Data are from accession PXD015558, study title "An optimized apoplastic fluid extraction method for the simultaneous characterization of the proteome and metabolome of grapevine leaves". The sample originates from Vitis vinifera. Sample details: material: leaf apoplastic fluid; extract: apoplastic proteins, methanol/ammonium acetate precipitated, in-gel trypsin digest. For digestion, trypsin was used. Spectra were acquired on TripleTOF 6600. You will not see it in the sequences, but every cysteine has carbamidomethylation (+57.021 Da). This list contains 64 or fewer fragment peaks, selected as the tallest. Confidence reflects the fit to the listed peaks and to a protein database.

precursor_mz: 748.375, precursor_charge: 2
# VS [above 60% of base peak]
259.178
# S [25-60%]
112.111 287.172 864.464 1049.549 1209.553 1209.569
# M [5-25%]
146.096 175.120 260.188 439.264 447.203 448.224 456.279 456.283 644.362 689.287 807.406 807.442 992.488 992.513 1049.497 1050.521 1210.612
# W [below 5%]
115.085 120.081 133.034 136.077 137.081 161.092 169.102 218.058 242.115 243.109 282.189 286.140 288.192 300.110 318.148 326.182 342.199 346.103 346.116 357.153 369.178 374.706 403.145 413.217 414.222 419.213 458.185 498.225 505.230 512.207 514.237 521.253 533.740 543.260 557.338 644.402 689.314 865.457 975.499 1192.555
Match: [Delta:H(2)C(2)]-FLCGQGYSTPALR
Est. probability: 80%
Close rivals: other (20%)
Neutral mass: 1494.735 Da
Ion assignments:
ion	m/z
immonium F	120.08
immonium Y	136.08
a1	146.10
y1	175.12
int. CG	218.06
int. GQG	243.11
a2	259.18
int. STP	286.14
b2	287.17
y2	288.19
int. CGQ	346.12
a3	419.21
y4-17	439.26
b3	447.20
y4	456.28
y5	557.34
y6	644.36
b6	689.31
y7	807.44
y8	864.46
y8 isotope	865.46
y9-17	975.50
y9	992.51
y10	1049.55
y11-17	1192.56
y11	1209.57